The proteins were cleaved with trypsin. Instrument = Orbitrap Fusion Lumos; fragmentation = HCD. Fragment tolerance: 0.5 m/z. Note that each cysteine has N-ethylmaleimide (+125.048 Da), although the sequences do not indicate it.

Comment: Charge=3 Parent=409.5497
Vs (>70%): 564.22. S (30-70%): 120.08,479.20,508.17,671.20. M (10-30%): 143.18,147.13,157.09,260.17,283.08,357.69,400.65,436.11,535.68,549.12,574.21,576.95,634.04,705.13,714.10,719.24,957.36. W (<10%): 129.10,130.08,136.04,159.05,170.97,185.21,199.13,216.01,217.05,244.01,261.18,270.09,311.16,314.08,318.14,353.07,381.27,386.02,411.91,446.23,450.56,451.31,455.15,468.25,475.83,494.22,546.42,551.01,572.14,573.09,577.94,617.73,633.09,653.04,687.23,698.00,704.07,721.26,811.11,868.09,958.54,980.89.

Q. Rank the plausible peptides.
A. VGIGWHMGELK
Estimated probability: 0.99
Runners-up: none close

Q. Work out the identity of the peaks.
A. [(564.22, "y10++"), (479.20, "y8++"), (957.36, "y8"), (714.10, "y6"), (535.68, "y9++"), (260.17, "y2"), (357.69, "y6++ or y9+++"), (147.13, "y1"), (157.09, "b2"), (129.10, "a2 or y1-H2O"), (159.05, "imm. W"), (446.23, "y4"), (958.54, "y8 isotope"), (270.09, "b3")]

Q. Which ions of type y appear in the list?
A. y1, y2, y4, y6, y8, y9 and y10.

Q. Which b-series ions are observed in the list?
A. b2 and b3.

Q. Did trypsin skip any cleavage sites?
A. Zero missed sites.